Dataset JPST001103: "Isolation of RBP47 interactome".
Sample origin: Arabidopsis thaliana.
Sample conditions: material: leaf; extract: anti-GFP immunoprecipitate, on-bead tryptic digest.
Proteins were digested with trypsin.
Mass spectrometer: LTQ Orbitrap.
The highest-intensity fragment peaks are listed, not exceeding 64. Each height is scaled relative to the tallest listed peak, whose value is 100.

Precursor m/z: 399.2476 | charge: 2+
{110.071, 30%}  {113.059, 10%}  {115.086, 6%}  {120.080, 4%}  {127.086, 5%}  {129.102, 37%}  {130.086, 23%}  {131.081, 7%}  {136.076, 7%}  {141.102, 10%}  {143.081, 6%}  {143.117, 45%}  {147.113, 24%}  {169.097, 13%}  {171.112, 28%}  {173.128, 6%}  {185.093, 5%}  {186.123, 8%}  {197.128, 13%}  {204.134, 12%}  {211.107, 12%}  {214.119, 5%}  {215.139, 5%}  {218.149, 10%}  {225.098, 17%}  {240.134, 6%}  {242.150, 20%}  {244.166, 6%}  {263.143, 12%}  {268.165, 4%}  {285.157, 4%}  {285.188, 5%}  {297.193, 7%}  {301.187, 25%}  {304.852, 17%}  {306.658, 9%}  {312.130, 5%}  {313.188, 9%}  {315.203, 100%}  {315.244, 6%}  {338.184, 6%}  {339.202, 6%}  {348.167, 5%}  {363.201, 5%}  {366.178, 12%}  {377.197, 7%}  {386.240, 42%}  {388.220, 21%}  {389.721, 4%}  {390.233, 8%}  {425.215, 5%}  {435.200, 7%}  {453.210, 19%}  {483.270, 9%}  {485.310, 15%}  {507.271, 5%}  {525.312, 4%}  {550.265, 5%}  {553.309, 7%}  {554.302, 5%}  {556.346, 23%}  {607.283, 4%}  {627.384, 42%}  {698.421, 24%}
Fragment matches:
- int AA-28, 115.086
- y1-18, 129.102
- y1-17, 130.086
- int AP-28, 141.102
- int AA, 143.081
- a2, 143.117
- y1, 147.113
- int AP, 169.097
- b2, 171.112
- int AAA, 214.119
- y2, 218.149
- int APA, 240.134
- b3, 242.150
- int VAP, 268.165
- y3-18, 297.193
- b4, 313.188
- y3, 315.203
- int AVAP, 339.202
- y4, 386.240
- y5, 485.310
- y6, 556.346
- y7, 627.384
- y8, 698.421
Peptide call: VAAAVAPAK, high, 99%
Mods: none; Molecular formula: C36H64N10O10; Cleavages seen: 8 of 8; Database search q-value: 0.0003; Measured neutral mass: 796.481 Da; Stretches of unproven order: none